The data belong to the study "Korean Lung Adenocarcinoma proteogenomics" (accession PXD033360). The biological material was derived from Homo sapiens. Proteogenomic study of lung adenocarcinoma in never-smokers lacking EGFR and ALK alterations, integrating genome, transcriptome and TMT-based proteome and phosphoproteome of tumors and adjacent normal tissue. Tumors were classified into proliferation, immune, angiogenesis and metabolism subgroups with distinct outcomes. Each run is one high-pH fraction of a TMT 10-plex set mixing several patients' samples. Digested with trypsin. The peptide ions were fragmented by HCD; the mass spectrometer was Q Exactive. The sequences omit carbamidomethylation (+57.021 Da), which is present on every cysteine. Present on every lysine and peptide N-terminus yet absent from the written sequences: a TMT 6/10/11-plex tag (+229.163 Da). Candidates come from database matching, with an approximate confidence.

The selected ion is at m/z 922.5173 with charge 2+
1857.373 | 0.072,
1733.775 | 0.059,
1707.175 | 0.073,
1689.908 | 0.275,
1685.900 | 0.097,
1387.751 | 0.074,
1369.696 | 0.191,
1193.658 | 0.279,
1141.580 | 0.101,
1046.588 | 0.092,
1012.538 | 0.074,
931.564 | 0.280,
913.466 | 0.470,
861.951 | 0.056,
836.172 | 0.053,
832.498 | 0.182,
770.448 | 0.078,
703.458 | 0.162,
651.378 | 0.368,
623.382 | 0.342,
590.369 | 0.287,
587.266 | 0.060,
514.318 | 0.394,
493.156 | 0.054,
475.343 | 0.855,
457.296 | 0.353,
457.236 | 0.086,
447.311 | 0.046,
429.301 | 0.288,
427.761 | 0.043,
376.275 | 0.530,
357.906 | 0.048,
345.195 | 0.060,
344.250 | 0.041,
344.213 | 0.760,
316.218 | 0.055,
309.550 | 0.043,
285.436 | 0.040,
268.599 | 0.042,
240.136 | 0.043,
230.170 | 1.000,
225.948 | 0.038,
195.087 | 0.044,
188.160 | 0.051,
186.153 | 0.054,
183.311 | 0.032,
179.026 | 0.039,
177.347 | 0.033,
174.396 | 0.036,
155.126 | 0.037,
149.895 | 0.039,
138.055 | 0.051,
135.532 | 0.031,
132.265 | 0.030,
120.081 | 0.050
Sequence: NIGHFDVEIDVK
ID confidence: 99%
PTMs: only the fixed ones | Calculated mass: 1843.0245 Da | Taxon: Homo sapiens | Stretches of unproven order: none
Assignments: imm. F = 120.08, internal GH = 195.09, whole tag = 230.17, a1 = 316.22, b1 = 344.21, y1 = 376.28, a2 = 429.30, b6++ = 457.24, b2 = 457.30, y2 = 475.34, b3 = 514.32, y3 = 590.37, a4 = 623.38, b4 = 651.38, y4 = 703.46, y5 = 832.50, b6 = 913.47, y6 = 931.56, b7 = 1012.54, y7 = 1046.59, b8 = 1141.58, y8 = 1193.66, b10 = 1369.70, y10 = 1387.75